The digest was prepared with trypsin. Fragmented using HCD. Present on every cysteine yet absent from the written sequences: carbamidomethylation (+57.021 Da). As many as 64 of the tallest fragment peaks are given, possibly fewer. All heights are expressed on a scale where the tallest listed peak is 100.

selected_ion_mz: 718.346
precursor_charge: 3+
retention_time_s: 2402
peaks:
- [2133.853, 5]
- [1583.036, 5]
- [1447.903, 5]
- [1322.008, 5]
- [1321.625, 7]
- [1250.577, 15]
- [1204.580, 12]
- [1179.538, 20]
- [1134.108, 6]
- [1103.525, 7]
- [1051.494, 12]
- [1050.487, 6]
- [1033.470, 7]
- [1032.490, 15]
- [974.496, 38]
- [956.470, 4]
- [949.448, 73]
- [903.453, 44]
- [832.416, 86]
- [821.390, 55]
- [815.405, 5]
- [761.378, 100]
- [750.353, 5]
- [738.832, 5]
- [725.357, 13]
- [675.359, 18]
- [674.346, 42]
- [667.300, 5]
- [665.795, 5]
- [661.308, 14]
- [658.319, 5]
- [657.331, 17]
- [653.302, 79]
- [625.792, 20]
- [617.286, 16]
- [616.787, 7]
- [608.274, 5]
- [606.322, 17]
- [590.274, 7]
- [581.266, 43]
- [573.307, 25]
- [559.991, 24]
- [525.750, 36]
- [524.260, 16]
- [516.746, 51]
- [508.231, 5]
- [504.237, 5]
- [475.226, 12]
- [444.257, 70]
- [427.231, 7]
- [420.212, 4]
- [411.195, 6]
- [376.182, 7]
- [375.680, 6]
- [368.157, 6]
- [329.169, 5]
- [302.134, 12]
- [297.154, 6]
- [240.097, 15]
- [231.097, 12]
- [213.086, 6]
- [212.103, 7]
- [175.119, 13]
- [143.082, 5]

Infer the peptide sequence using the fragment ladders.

Precursor m/z = 718.346, charge = 3+, neutral mass = 2152.016 Da.

y series, C-terminal residue first, counted from water plus a proton (19.018):
y1 175.119: +156.101 = R
y? 444.257: +269.138 = an open gap
y? 573.307: +129.050 = E
y? 674.346: +101.039 = T
y? 761.378: +87.032 = S
y? 832.416: +71.038 = A
y? 903.453: +71.037 = A
y? 974.496: +71.043 = A
y? 1103.525: +129.029 = E
y? 1204.580: +101.055 = T
Taking the last y ion from MH+ leaves 948.44 = an open gap

The b series is read from the N-terminus and starts from a proton (1.007):
b? 240.097: +239.090 = an open gap
b? 368.157: +128.060 = Q
b? 524.260: +156.103 = R
b? 653.302: +129.042 = E
b? 750.353: +97.051 = P
b? 821.390: +71.037 = A
b? 949.448: +128.058 = Q
b? 1050.487: +101.039 = T
b? 1179.538: +129.051 = E
b? 1250.577: +71.039 = A
b? 1321.625: +71.048 = A

These steps get as far as (239.090 Da)QREPAQTEAAASTE(269.138 Da)R, leaving the gaps open.

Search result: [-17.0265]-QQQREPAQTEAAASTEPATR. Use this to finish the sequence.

[-17.0265]-QQ accounts for the 239.090 gap (calc. 239.091).
PAT accounts for the 269.138 gap (calc. 269.138).
Calculated mass 2152.014 Da; observed 2152.016 Da.

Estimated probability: 99%
Marked peaks: 143.082 internal-AA, 175.119 y1, 212.103 a2, 213.086 internal-TE-H2O, 231.097 internal-TE, 240.097 b2, 297.154 internal-PAQ, 302.134 internal-TEA, 368.157 b3, 375.680 b6++, 411.195 b7++, 427.231 y4-NH3, 444.257 y4, 475.226 b8++, 516.746 b9-H2O++, 524.260 b4, 525.750 b9++, 573.307 y5, 581.266 b10-H2O++, 590.274 b10++, 616.787 b11-H2O++, 617.286 b11-NH3++, 625.792 b11++, 653.302 b5, 661.308 b12++, 674.346 y6, 750.353 b6, 761.378 y7, 821.390 b7, 832.416 y8, 903.453 y9, 949.448 b8, 956.470 y10-H2O, 974.496 y10, 1032.490 b9-H2O, 1033.470 b9-NH3, 1050.487 b9, 1103.525 y11, 1179.538 b10, 1204.580 y12, 1250.577 b11, 1321.625 b12